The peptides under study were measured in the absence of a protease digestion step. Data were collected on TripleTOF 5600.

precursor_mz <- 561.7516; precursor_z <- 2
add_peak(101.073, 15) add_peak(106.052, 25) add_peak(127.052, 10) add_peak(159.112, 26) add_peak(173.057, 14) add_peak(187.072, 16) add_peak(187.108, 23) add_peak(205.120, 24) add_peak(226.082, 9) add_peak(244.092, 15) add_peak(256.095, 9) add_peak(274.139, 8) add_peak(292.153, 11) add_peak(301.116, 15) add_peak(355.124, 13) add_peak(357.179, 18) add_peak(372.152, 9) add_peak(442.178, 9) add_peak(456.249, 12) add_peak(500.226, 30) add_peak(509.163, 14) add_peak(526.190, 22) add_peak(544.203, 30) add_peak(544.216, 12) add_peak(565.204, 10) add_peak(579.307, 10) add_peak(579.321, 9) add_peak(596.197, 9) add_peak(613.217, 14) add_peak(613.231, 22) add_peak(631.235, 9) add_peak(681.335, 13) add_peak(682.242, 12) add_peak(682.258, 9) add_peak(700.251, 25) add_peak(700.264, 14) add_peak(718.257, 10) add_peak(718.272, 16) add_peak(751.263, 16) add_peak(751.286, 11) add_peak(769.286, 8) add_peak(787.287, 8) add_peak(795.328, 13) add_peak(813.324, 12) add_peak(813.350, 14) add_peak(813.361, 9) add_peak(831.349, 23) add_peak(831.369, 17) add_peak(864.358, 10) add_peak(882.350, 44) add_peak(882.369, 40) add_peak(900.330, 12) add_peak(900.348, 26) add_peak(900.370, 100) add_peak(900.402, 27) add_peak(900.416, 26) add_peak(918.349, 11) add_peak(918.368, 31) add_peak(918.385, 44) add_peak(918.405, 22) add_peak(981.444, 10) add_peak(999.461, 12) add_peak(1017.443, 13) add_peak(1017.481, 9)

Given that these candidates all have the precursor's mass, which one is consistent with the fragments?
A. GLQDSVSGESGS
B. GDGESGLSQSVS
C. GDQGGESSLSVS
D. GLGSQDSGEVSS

C (GDQGGESSLSVS). Match counts for b and y ions: 1 for A, 6 for B, 11 for C and 3 for D.

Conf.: 0.99
Peaks accounted for: b10-H2O at 900.370, b10 at 918.385, b6 at 544.203, y1 at 106.052, b8-H2O at 700.251, y2 at 205.120, b9 at 831.349, y2-H2O at 187.108, b6-H2O at 526.190, b3 at 301.116, imm(Q) at 101.073, internal GGE at 244.092, b2 at 173.057, b7-H2O at 613.217, b9-H2O at 813.350, b11 at 1017.443, y3 at 292.153, b8 at 718.257, y6 at 579.307, b7 at 631.235, internal QGGE at 372.152, internal GGE-H2O at 226.082, y3-H2O at 274.139